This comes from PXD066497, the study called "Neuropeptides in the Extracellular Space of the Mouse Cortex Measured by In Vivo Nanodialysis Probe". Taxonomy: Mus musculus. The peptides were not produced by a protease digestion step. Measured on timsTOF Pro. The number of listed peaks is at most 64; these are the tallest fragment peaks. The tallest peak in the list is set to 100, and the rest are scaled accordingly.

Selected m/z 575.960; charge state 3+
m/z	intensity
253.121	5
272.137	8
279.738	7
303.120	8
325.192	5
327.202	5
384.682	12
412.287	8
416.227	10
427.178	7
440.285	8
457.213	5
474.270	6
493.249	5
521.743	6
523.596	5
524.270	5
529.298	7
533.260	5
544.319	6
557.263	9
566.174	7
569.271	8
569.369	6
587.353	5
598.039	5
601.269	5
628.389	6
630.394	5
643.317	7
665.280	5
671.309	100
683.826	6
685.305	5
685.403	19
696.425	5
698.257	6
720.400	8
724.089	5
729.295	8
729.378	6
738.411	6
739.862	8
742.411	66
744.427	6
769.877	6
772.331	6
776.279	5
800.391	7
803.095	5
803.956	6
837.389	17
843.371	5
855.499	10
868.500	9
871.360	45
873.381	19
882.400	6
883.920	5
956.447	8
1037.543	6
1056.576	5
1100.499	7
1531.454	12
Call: ADDRVNPCIGGVILFH
Estimated confidence: 99%
Modified residues: none
Molecular formula: C76H120N22O22S
Monoisotopic mass: 1724.8668 Da
Cleavages seen: 8 of 15
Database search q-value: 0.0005
Precursor neutral mass: 1724.858 Da
Annotation:
internal-IGGV: 327.202
b7++: 384.682
y3: 416.227
b8-H2O++: 427.178
b5: 557.263
y5: 628.389
b6: 671.309
y6: 685.403
y7: 742.411
a8: 843.371
y8: 855.499
b8: 871.360